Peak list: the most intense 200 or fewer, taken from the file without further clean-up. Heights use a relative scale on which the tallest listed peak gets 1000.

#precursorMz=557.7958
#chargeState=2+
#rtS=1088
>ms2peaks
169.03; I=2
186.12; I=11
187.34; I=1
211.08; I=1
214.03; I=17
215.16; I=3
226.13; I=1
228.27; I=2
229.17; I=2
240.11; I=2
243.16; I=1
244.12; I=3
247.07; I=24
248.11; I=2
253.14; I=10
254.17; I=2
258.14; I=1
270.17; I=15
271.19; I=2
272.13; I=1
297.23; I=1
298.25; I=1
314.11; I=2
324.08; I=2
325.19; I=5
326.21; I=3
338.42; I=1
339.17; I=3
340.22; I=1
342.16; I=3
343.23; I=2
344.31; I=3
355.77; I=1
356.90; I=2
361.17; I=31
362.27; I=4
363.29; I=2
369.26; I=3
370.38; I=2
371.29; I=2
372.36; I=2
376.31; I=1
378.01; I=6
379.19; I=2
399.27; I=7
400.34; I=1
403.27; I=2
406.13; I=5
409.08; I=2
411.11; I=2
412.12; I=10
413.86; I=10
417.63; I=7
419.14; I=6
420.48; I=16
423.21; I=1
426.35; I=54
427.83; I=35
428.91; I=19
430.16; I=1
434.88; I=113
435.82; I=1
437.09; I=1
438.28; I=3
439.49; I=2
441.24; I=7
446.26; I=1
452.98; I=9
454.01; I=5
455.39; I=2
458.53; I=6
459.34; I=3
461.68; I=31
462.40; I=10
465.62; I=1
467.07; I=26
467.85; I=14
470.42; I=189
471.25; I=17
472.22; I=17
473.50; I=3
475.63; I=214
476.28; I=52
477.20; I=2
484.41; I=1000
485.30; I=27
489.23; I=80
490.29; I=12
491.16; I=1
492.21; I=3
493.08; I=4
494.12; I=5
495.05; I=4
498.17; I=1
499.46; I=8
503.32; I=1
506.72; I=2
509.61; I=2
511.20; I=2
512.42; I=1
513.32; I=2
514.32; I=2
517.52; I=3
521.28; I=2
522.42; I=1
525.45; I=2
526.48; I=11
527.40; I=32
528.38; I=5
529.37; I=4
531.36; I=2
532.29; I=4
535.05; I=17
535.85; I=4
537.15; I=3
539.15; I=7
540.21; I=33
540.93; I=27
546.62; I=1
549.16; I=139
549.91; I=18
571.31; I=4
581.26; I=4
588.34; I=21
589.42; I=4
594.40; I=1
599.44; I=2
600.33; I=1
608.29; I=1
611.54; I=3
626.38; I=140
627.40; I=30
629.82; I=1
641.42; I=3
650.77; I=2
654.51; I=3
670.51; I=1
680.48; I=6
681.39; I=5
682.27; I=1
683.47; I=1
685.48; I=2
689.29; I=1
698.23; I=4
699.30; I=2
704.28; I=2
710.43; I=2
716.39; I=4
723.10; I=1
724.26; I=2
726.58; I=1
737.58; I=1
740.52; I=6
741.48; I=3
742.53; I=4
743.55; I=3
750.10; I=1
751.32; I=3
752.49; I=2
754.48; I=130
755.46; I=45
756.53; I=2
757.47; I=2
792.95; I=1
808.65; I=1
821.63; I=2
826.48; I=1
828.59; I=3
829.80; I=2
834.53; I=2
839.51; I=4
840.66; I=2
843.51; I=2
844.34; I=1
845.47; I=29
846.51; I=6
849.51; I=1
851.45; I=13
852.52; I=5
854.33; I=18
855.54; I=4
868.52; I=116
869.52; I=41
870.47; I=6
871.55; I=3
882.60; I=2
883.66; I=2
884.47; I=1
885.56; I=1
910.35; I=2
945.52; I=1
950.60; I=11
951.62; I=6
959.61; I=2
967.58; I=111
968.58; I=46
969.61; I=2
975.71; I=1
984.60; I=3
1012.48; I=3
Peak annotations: b8++ at 484.41; b5 at 626.38; parent-H2O++ at 549.16; b6 at 754.48; b7 at 868.52; b7++ at 434.88; b8 at 967.58; y4 at 489.23; b8 iso1 at 968.58; b6 iso1 at 755.46; b7 iso1 at 869.52; b4 at 527.40; y3 at 361.17; b5 iso1 at 627.40; y7 at 845.47; y2 at 247.07; y5 at 588.34; y4 iso1 at 490.29; y7 iso1 at 846.51; b4 iso1 at 528.38; y3 iso1 at 362.27; y5 iso1 at 589.42
First choice: IREQVQNVE [confident, 99%]
Mods: none | Error: -0.7 ppm | Share of listed intensity explained: 62% | Backbone bonds with an ion: 6 of 8 | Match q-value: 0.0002

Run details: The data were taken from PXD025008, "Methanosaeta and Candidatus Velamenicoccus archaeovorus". Sample conditions: run type: fraction series; organism: Methanosaeta and Candidatus Velamenicoccus archaeovorus (enrichment culture); material: cells; medium: methanogenic medium with limonene as carbon source; extract: 10 000 S pellet (10kS cells); fraction: gel slice 01. Enzymatic digestion was performed using trypsin. Fragmentation by CID; spectra measured on LTQ Orbitrap Velos. Fragment masses are of low resolution, good to about 0.5 m/z.